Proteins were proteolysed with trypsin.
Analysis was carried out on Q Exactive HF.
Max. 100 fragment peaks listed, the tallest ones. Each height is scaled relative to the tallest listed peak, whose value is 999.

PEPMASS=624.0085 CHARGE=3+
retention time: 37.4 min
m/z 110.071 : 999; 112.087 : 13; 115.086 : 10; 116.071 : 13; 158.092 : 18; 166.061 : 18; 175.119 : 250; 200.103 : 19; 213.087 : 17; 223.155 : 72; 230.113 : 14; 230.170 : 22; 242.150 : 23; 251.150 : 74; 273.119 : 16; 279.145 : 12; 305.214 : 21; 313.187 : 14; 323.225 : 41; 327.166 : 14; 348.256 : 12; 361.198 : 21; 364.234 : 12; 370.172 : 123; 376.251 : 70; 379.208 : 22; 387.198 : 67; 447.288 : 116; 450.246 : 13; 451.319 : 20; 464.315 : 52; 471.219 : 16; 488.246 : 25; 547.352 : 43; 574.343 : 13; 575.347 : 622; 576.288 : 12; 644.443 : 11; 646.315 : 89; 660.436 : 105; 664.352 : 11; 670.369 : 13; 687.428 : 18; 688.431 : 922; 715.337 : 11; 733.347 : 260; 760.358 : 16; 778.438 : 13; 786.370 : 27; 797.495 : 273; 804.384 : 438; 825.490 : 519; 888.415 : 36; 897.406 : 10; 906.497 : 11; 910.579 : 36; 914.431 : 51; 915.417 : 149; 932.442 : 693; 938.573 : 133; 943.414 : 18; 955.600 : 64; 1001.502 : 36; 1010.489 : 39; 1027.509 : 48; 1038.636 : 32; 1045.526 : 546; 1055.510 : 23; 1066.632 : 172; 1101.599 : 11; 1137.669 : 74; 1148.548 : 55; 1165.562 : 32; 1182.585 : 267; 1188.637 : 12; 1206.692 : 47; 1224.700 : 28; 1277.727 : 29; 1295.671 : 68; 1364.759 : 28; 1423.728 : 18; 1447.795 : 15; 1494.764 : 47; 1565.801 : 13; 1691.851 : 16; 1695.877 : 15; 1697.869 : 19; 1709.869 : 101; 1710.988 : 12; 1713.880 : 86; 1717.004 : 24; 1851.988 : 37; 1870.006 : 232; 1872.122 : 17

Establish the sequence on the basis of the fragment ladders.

The precursor appears at m/z 624.0085 with charge 3+; its neutral mass is 1869.004 Da.

Series: y; read from: C-terminus; start: water plus a proton (19.018):
y1 175.119: +156.101 = R
y3 387.198: +212.079 = a gap, perhaps D + P
y4 488.246: +101.048 = T
y6 646.315: +158.069 = a gap, perhaps A + S, or G + T
y7 733.347: +87.032 = S
y8 804.384: +71.037 = A
y9 932.442: +128.058 = Q
y10 1045.526: +113.084 = L/I
y11 1182.585: +137.059 = H
y12 1295.671: +113.086 = L/I
y13 1423.728: +128.057 = Q
y14 1494.764: +71.036 = A
MH+ - last y ion: 375.25 = A with the terminal +304.21

b ions, from the N-terminus, starting at a proton (1.007):
b1 376.251: +375.244 = A with the terminal +304.21
b2 447.288: +71.037 = A
b3 575.347: +128.059 = Q
b4 688.431: +113.084 = L/I
b5 825.490: +137.059 = H
b6 938.573: +113.083 = L/I
b7 1066.632: +128.059 = Q
b8 1137.669: +71.037 = A
b9 1224.700: +87.031 = S

Combined: [TMTpro]-AAQLHLQAS{158.069}T{212.079}R. These steps give only the mass of each gap. Leu and Ile weigh the same, so both are written L.

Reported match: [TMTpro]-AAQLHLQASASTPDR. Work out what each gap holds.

158.069 = AS (calculated 158.069)
212.079 = PD (calculated 212.080)
Calculated mass 1869.003 Da; observed 1869.004 Da.

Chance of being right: 99%
Peaks accounted for: 110.071 Imm-H, 688.431 b4, 932.442 y9, 575.347 b3, 1045.526 y10, 825.490 b5, 804.384 y8, 797.495 a5, 1182.585 y11, 733.347 y7, 175.119 y1, 1870.006 precursor, 1066.632 b7, 915.417 y9-NH3, 938.573 b6, 370.172 y3-NH3, 447.288 b2, 660.436 a4, 646.315 y6, 251.150 internal LH, 1137.669 b8, 223.155 internal LH-CO, 376.251 b1, 1295.671 y12, 387.198 y3, 914.431 y9-H2O, 1027.509 y10-H2O, 1206.692 b9-H2O, 1494.764 y14, 547.352 a3, 910.579 a6, 1038.636 a7, 1165.562 y11-NH3, 1277.727 b10-H2O, 1364.759 b11-H2O, 1224.700 b9, 786.370 y8-H2O, 488.246 y4, 242.150 internal QL, 379.208 internal QLH, 305.214 whole tag, 200.103 internal AQ, 1423.728 y13, 158.092 y1-NH3, 213.087 internal PD, 273.119 y2-NH3, 471.219 y4-NH3, 313.187 internal AQL, 230.113 internal ASA, 112.087 Imm-R-NH3, 450.246 internal AQLH, 364.234 internal LHL, 348.256 a1, 715.337 y7-H2O